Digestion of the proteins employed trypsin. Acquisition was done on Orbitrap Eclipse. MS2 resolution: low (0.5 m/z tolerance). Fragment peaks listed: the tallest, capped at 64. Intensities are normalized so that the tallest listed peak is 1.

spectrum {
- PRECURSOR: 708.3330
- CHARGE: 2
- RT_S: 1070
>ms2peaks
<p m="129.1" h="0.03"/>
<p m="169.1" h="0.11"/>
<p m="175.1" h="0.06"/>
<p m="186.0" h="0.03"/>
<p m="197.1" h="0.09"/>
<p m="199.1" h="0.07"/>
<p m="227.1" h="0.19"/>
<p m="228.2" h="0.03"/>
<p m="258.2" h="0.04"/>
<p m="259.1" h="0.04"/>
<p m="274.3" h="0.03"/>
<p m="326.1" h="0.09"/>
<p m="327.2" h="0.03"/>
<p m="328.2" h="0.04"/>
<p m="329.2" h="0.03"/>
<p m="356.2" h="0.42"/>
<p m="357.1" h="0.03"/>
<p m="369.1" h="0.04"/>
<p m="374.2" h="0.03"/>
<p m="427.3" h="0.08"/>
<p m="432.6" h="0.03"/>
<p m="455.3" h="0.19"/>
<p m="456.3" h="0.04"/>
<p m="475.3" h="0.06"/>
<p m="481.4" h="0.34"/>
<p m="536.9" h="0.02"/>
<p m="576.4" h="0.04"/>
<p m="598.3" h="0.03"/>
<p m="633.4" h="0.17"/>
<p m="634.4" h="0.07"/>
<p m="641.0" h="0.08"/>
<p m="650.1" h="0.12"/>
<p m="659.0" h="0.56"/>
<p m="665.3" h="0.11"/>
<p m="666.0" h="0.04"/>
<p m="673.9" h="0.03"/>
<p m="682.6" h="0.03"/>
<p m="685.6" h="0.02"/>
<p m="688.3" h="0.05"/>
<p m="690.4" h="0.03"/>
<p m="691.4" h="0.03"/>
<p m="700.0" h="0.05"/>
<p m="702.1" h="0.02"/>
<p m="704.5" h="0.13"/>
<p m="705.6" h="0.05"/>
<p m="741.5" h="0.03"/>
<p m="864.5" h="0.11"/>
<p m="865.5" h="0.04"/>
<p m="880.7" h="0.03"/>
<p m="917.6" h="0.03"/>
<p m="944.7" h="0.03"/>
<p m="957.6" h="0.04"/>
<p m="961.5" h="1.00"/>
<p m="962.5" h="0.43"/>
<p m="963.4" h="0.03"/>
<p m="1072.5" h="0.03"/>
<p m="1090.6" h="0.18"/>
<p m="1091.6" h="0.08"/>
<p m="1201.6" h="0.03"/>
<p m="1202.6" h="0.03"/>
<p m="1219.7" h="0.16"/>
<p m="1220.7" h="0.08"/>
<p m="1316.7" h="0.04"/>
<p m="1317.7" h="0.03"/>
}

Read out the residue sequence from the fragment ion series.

For the precursor at m/z 708.3330 in charge state 2+, the neutral mass is 1414.651 Da.

The y series goes from the C-terminus, and its starting value is water plus a proton (19.018):
y1 175.1: +156.1 = R
y3 374.2: +199.1 = a gap, perhaps A + K/Q
y4 475.3: +101.1 = T
y5 576.4: +101.1 = T
y6 633.4: +57.0 = G
y7 704.5: +71.1 = A
y8 864.5: +160.0 = C(+57.02)
y9 961.5: +97.0 = P
y10 1090.6: +129.1 = E
y11 1219.7: +129.1 = E
y12 1316.7: +97.0 = P
Mass difference, last y ion to MH+: 99.0 = V

b ladder (N-terminus first), start = proton (1.007):
b2 197.1: +196.1 = a gap, perhaps P + V
b3 326.1: +129.0 = E
b4 455.3: +129.2 = E

Result: VPEEPC(cam)AGTT[199.1 Da]R, incomplete where a mass is shown.

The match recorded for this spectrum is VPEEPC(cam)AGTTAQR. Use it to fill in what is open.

199.1 Da is AQ, whose residues add up to 199.096.
The whole peptide comes to 1414.651 Da, against 1414.651 measured.

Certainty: 99%
Fragment matches: y1 175.1; y3 374.2; y4 475.3; y5 576.4; y6 633.4; y7 704.5; y8 864.5; y9 961.5; y9++ 481.4; y10 1090.6; y11 1219.7; y12 1316.7; y12++ 659.0; b2 197.1; b3 326.1; b4 455.3; y3-H2O 356.2; y10-H2O 1072.5; y11-H2O 1201.6; y12-H2O++ 650.1; a2 169.1; a4 427.3; y3-H2O M+1 357.1; b4 M+1 456.3; y6 M+1 634.4; y7 M+1 705.6; y8 M+1 865.5; y9 M+1 962.5; y10 M+1 1091.6; y11 M+1 1220.7; y12 M+1 1317.7